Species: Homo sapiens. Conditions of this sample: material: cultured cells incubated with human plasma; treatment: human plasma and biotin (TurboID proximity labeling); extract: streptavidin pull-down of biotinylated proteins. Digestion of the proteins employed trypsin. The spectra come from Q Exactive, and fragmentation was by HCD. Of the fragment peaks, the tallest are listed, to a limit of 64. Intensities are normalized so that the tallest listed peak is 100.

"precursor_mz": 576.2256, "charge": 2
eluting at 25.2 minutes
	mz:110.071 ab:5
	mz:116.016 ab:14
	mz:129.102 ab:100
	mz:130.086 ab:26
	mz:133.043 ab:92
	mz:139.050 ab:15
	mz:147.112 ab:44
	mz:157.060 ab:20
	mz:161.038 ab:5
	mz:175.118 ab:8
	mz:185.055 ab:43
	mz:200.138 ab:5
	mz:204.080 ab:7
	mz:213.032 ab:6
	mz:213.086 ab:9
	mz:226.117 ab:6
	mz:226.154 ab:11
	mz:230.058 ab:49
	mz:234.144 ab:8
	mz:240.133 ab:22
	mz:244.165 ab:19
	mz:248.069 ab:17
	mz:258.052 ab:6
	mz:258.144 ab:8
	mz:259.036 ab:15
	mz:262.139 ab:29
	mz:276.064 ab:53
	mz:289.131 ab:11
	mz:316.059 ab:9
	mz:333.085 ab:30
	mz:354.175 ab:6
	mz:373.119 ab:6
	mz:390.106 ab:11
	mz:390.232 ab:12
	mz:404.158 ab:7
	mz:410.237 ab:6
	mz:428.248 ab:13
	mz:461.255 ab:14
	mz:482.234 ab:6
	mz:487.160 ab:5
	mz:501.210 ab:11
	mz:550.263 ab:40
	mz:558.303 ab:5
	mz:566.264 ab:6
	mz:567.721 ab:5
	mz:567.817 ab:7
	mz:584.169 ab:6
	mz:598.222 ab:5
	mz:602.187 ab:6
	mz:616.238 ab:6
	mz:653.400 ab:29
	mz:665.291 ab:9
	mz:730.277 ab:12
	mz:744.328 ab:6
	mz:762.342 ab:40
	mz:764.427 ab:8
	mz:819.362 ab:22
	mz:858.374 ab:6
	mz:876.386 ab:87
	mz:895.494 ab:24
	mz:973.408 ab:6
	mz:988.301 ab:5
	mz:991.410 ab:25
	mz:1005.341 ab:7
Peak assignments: y1-H2O 129.102; a1 133.043; y8 876.386; b2 276.064; y1 147.112; y4 550.263; y6 762.342; b3 333.085; y2 262.139; y1-NH3 130.086; y9 991.410; y7 819.362; a2 248.069; y3 390.232; internal-C[+57.0215]K 289.131; b4 390.106; internal-PDC[+57.0215]K 501.210; y5 665.291; internal-PD 213.086; internal-DC[+57.0215]K 404.158; b9 1005.341; internal-PDC[+57.0215]KD 616.238; y6-H2O 744.328; b6-H2O 584.169; y8-H2O 858.374; y9-H2O 973.408; b6 602.187; b2-H2O 258.052; internal-PDC[+57.0215] 373.119; b5 487.160; b9-NH3 988.301
Peptide matches:
#1 C[+57.0215]DGGPDC[+57.0215]KDK - 99%
Modifications: carbamidomethylation on C1 and carbamidomethylation on C7 | Molecular formula: C43H70N14O19S2 | Calculated mass: 1150.4383 Da | Matched intensity: 64% | Backbone bonds with an ion: 9 of 9 | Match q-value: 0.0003 | Organism: Homo sapiens | Neutral mass: 1150.437 Da